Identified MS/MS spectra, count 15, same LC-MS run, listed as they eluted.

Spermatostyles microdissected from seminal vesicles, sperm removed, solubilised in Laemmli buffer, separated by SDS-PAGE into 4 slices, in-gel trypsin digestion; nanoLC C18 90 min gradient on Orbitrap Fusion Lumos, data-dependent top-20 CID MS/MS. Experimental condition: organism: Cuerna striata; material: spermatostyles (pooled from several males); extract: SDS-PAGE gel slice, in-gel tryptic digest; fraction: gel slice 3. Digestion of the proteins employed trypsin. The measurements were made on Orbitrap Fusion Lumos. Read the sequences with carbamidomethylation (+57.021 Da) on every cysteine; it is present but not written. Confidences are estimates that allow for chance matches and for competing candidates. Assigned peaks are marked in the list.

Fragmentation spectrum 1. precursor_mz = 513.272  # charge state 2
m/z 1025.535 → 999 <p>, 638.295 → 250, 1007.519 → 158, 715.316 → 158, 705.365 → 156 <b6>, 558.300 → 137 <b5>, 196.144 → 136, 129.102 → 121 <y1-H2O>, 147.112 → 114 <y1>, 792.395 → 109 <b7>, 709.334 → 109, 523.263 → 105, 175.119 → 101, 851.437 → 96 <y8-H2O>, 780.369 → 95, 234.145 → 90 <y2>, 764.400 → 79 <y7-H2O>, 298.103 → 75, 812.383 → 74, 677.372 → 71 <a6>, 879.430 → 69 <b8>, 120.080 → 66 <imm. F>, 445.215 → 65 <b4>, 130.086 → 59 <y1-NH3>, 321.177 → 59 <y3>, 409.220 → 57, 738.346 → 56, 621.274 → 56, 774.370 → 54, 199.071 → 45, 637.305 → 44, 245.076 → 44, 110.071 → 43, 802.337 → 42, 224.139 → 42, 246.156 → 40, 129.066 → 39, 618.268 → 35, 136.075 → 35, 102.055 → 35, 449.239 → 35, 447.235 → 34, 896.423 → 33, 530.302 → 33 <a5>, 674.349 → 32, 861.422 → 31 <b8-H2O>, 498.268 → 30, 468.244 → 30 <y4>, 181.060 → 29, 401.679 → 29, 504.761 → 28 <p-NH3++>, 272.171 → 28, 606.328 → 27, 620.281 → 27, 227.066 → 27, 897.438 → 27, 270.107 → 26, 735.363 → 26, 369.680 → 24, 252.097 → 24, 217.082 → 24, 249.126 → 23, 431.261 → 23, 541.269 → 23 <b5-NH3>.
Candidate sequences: {"RSNSLFSSK": "99%"}
Elemental formula: C43H72N14O15; Intensity explained: 50%; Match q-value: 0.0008; Observed mass: 1024.529 Da

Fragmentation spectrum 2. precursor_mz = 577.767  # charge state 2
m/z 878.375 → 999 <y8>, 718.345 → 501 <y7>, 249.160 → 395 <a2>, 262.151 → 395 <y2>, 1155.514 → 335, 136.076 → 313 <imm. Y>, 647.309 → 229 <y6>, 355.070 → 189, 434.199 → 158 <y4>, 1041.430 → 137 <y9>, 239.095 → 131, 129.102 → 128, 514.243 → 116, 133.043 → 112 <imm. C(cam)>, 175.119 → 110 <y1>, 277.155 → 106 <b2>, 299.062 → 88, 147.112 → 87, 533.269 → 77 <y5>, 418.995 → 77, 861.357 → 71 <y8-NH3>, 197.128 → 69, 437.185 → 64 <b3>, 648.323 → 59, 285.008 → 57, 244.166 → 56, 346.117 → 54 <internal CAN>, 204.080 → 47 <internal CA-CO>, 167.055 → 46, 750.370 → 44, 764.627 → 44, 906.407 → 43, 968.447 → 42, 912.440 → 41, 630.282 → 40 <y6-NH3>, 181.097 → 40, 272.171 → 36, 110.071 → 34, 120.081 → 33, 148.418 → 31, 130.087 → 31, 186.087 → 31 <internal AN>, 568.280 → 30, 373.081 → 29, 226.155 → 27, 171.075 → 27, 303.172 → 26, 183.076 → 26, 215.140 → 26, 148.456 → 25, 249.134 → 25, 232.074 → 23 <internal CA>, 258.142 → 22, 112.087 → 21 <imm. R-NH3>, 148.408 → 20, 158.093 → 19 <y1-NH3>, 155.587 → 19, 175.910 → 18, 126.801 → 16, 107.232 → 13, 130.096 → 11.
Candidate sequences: {"LYCANVGDSR": "99%"}
Elemental formula: C47H75N15O17S; Intensity explained: 64%; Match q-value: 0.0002; Observed mass: 1153.519 Da

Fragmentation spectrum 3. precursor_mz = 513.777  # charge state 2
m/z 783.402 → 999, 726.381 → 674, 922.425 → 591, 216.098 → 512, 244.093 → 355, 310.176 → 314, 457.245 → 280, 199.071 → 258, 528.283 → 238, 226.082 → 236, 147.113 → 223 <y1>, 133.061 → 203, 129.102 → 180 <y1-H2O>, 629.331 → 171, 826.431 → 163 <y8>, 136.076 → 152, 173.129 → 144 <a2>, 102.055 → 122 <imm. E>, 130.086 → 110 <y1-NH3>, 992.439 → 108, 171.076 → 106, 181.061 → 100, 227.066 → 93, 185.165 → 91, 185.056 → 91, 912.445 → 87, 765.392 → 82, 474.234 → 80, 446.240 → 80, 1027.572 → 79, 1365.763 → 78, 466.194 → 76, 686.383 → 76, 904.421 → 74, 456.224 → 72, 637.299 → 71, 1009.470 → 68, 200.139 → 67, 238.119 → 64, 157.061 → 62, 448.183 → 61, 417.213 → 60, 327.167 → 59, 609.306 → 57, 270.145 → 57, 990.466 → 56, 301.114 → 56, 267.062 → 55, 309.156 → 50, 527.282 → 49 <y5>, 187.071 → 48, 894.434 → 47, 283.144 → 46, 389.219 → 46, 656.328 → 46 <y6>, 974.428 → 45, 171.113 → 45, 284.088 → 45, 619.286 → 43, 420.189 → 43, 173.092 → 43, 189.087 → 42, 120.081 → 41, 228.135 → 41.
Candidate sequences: {"SIGIEGPPEK": "90%"}
Elemental formula: C45H75N11O16; Intensity explained: 12%; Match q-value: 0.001; Observed mass: 1025.539 Da
Likely co-fragmented peptide: NEGPTAFYK (2+, m/z 513.75): 244.09 = b2, 301.11 = b3, 310.18 = y2, 457.25 = y3, 528.28 = y4, 629.33 = y5, 726.38 = y6, 783.40 = y7, 912.45 = y8

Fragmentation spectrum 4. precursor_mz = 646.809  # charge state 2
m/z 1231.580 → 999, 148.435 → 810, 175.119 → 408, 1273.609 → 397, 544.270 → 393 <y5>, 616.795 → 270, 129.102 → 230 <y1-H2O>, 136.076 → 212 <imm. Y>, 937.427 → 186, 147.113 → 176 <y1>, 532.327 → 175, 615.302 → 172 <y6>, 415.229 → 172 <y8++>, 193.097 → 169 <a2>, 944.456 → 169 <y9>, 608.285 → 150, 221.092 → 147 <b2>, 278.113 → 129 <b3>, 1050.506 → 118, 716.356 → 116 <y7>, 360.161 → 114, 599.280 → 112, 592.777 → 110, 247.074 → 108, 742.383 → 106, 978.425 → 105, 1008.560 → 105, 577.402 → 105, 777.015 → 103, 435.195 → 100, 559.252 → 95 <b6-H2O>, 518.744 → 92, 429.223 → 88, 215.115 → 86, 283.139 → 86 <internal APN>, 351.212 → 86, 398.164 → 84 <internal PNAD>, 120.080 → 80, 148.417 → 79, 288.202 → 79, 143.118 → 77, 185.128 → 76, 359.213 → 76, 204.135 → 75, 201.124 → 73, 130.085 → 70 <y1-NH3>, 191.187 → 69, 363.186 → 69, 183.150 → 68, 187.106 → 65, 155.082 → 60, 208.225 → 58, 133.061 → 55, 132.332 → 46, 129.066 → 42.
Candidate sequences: {"GYGADLTAPNADK": "99%"}
Elemental formula: C55H85N15O21; Intensity explained: 28%; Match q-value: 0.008; Observed mass: 1291.603 Da

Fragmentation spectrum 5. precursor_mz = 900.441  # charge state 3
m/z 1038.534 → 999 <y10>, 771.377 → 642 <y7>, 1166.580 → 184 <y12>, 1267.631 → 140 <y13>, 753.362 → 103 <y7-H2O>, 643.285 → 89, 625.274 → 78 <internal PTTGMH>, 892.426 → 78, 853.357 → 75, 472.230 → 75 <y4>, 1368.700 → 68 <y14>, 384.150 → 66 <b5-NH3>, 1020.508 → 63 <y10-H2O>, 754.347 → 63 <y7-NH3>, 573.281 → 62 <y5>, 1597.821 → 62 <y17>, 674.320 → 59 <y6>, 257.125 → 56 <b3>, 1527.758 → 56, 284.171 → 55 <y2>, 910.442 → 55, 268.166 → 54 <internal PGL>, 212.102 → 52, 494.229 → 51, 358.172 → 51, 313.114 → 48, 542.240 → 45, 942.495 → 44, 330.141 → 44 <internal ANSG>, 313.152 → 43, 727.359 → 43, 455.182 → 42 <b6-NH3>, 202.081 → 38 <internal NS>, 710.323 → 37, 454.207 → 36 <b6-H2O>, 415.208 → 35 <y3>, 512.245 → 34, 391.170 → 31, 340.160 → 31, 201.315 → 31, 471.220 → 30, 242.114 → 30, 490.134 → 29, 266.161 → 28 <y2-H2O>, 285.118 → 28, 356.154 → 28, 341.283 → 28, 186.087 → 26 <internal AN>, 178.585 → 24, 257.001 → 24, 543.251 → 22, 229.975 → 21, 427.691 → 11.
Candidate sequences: {"AANSGASSVGAGATAGTTTGAPGLPTTGMHK": "90%"}
Elemental formula: C110H183N35O42S; Intensity explained: 72%; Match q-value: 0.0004; Observed mass: 2698.301 Da

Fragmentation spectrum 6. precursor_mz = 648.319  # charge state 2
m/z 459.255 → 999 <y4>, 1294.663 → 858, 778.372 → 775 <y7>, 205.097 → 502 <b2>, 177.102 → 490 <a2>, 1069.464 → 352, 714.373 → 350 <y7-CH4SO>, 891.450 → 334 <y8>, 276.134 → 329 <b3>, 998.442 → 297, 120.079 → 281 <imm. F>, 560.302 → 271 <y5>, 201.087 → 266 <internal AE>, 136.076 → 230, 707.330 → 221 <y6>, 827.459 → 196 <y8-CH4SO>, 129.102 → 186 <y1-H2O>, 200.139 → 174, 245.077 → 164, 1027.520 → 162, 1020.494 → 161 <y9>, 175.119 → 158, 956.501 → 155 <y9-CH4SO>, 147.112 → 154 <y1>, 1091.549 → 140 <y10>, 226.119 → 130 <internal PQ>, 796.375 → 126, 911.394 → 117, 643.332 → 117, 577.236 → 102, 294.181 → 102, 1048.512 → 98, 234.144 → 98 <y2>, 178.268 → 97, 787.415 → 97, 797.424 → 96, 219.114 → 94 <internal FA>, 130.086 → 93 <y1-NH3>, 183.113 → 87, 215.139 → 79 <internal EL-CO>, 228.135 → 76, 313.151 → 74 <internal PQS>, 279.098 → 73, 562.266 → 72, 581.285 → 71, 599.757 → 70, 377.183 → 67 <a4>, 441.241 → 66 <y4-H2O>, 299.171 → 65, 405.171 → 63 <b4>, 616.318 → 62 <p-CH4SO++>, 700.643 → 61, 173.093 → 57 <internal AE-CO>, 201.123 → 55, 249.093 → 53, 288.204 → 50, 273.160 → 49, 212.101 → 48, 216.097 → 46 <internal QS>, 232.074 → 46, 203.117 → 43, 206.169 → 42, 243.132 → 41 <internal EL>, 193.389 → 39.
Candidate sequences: {"GFAELAM(+15.99)TPQSK": "99%"}
Elemental formula: C56H90N14O19S; Intensity explained: 61%; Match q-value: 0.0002; Observed mass: 1294.623 Da

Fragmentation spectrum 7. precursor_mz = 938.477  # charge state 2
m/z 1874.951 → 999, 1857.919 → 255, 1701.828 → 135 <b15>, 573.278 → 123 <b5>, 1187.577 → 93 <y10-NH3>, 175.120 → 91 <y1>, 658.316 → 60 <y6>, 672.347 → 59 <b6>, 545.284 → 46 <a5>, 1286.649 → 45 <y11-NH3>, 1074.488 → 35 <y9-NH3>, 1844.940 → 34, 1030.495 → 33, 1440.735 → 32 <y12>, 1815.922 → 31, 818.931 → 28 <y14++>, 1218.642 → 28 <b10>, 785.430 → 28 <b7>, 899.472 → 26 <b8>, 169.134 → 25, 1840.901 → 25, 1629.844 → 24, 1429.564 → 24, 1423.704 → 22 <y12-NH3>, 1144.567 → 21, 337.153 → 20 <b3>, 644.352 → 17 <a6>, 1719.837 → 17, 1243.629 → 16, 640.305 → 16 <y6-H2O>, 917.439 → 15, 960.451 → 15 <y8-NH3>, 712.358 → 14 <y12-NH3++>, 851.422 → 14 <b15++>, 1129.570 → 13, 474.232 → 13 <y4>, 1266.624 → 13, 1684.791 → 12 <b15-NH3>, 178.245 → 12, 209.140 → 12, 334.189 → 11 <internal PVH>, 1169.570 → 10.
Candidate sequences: {"(-17.03)-QQPVHVLNYRPSPSDR": "99%"}
Elemental formula: C82H126N26O25; Intensity explained: 38%; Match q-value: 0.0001; Observed mass: 1874.939 Da

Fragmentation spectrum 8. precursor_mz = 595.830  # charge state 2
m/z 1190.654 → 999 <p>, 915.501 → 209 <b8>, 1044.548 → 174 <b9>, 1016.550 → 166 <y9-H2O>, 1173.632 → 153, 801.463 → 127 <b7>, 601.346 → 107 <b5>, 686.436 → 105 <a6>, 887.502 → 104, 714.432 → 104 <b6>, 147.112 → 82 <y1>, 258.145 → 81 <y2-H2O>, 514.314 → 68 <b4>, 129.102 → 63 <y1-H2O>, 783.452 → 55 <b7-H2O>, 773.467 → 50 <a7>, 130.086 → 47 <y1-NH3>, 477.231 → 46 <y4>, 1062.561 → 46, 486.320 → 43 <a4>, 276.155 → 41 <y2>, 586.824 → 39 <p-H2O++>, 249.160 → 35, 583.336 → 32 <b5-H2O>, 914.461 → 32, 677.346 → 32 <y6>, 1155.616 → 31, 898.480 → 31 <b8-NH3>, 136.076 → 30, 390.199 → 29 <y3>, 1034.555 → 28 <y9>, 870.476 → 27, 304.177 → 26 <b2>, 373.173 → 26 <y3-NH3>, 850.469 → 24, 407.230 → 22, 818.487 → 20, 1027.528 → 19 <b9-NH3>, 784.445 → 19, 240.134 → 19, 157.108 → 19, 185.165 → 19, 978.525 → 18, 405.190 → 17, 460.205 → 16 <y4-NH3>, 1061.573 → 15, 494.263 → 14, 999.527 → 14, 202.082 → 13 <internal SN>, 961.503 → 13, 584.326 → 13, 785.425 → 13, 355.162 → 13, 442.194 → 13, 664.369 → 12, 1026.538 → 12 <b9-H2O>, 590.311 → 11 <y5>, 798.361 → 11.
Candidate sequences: {"RFPISLSNEK": "99%"}
Elemental formula: C53H87N15O16; Intensity explained: 79%; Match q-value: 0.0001; Observed mass: 1189.645 Da

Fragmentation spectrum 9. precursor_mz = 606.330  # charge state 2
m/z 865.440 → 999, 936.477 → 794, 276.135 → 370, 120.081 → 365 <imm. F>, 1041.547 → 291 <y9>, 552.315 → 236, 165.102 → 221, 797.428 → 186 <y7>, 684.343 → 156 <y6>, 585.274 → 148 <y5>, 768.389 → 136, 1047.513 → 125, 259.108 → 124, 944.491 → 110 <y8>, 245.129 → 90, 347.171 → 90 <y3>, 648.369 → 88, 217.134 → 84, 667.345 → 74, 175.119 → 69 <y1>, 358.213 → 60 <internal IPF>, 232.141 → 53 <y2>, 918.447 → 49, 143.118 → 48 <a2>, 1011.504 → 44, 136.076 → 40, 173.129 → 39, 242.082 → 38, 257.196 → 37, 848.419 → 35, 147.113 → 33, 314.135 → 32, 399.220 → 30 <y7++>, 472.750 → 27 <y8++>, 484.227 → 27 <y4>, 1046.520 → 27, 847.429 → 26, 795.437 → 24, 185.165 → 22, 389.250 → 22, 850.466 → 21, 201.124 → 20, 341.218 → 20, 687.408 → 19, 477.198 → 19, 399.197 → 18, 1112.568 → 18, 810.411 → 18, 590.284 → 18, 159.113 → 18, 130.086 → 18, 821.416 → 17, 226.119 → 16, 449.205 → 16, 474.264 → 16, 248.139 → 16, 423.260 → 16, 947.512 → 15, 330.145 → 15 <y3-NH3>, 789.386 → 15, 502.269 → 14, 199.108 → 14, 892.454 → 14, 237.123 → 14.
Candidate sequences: {"GIPFLVTHDGR": "99%"}
Elemental formula: C55H86N16O15; Intensity explained: 29%; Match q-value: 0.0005; Observed mass: 1210.645 Da
Likely co-fragmented peptide: FQAPTDYLTR (2+, m/z 606.31): 276.14 = b2, 389.25 = y3, 552.32 = y4, 667.35 = y5, 768.39 = y6, 865.44 = y7, 936.48 = y8

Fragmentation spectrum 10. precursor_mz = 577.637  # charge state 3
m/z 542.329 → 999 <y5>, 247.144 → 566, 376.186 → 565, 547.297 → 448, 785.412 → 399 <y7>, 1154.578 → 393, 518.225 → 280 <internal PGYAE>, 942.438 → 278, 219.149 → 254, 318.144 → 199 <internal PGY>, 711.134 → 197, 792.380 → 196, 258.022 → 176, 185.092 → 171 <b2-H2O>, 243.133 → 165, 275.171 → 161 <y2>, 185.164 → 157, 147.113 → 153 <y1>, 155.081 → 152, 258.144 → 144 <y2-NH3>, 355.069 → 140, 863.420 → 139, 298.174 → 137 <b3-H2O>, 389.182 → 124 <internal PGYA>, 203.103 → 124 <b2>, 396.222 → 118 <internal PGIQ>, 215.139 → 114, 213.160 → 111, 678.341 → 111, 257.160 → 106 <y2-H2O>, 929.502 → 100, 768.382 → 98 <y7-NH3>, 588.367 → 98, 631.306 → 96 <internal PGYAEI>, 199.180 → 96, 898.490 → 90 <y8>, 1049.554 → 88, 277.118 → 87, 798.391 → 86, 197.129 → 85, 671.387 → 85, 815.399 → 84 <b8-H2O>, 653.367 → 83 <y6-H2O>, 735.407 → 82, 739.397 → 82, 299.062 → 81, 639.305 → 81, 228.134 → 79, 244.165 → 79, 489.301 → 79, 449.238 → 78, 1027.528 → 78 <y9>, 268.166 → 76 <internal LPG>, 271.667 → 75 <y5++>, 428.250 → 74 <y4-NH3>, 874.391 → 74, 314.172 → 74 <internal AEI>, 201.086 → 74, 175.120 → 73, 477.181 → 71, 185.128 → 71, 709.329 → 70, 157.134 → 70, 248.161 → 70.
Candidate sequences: {"TTLPGYAEINEPGIQK": "90%"}
Elemental formula: C77H123N19O26; Intensity explained: 39%; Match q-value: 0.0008; Observed mass: 1729.889 Da

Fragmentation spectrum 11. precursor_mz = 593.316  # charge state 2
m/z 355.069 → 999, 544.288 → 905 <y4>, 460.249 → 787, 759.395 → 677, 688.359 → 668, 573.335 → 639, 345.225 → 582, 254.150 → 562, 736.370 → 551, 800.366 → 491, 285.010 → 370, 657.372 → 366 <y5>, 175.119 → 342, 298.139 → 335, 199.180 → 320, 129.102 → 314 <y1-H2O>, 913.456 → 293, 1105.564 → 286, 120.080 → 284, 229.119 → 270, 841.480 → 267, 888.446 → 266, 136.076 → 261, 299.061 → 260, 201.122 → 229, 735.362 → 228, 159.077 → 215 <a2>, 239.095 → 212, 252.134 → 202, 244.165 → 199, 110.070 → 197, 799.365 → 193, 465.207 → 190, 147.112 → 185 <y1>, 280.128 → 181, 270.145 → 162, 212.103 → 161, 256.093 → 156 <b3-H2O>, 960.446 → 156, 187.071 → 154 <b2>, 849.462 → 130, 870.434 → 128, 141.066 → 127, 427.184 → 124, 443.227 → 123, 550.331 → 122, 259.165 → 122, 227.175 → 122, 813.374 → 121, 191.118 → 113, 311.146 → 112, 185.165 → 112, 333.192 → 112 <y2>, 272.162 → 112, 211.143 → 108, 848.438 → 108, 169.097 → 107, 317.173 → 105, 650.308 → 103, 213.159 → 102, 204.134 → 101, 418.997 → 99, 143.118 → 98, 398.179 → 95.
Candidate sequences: {"GESAALLPNWK": "90%"}
Elemental formula: C54H84N14O16; Intensity explained: 14%; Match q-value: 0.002; Observed mass: 1184.617 Da

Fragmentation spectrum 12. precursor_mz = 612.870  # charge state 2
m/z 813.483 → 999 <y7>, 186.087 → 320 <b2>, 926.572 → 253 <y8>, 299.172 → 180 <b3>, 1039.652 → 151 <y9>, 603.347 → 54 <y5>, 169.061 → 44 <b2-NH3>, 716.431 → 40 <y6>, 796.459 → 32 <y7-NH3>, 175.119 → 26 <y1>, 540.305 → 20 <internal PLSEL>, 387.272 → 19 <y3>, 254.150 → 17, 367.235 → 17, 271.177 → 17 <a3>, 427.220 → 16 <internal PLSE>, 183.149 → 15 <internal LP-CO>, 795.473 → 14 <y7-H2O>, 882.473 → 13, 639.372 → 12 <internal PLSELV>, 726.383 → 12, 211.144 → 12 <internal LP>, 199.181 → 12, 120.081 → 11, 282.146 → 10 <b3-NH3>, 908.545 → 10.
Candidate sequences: {"GQILPLSELVR": "99%"}
Elemental formula: C55H97N15O16; Intensity explained: 96%; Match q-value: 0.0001; Observed mass: 1223.725 Da

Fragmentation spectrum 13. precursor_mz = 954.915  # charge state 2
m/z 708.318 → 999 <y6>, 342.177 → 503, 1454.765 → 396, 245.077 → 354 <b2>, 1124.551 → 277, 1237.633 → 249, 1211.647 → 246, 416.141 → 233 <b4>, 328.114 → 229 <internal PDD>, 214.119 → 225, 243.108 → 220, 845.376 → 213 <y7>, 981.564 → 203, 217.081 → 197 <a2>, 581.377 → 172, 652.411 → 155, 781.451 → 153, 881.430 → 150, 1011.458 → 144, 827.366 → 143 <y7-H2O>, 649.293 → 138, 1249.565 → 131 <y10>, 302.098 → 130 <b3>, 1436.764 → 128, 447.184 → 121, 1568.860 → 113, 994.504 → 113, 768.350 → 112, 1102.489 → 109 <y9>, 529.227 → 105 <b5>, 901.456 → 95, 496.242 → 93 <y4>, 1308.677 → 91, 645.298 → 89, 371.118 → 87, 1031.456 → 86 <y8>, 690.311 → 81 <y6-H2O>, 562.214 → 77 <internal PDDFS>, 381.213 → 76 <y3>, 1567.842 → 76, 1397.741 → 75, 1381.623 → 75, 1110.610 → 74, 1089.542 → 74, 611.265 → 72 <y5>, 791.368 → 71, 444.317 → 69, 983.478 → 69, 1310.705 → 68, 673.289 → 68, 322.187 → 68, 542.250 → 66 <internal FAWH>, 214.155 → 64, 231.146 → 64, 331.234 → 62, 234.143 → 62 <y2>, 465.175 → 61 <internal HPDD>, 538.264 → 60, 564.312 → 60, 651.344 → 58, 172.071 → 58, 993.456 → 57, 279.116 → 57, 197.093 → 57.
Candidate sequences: {"DEGNIMFAWHPDDFSK": "99%"}
Elemental formula: C86H117N21O27S; Intensity explained: 39%; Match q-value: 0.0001; Observed mass: 1907.815 Da
Likely co-fragmented peptide: VNQIGSVTESIEAHLLAK (2+, m/z 955.02): 214.12 = b2, 331.23 = y3, 342.18 = b3, 444.32 = y4, 581.38 = y5, 652.41 = y6, 781.45 = y7, 1110.61 = y10

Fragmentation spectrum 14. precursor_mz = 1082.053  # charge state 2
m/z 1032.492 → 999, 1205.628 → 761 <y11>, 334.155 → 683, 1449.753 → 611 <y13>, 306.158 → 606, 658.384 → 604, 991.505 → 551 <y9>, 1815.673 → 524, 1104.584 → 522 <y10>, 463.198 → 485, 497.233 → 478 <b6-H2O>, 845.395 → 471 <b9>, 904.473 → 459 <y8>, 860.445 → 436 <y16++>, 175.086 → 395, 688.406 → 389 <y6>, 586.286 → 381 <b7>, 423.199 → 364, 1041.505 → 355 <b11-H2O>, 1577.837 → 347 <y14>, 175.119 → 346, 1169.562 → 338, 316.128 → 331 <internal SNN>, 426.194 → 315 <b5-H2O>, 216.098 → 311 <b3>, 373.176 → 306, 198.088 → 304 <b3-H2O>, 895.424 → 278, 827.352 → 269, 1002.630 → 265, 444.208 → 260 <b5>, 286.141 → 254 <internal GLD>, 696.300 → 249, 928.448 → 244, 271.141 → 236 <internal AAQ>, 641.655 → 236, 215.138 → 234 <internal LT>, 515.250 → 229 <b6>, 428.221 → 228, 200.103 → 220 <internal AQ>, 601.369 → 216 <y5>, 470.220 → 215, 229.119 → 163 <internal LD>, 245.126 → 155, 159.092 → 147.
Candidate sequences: {"ASGLDAAQMLTLSSESNNIIK": "99%"}
Elemental formula: C90H155N25O34S; Intensity explained: 53%; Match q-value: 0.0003; Observed mass: 2162.091 Da

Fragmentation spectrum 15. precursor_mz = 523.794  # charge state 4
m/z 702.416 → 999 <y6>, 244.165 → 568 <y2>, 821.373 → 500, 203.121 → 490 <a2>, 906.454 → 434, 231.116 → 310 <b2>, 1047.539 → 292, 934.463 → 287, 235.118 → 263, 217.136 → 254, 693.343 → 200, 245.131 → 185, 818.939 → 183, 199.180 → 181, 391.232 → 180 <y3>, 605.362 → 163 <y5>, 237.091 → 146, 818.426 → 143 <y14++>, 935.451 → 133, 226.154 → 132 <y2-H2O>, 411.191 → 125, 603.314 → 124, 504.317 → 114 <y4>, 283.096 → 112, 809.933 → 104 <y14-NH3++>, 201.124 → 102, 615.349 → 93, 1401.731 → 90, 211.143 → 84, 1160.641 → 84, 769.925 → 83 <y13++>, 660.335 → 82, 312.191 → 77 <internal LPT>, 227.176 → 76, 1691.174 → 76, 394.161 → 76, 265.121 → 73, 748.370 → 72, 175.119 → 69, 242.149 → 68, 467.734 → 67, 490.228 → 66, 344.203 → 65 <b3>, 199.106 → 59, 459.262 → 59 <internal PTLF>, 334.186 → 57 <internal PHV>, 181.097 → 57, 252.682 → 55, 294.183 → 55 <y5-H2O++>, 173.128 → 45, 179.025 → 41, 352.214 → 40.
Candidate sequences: {"VMILPHVKDEDLPTLFPK": "99%"}
Elemental formula: C98H158N22O26S; Intensity explained: 42%; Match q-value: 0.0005; Observed mass: 2091.147 Da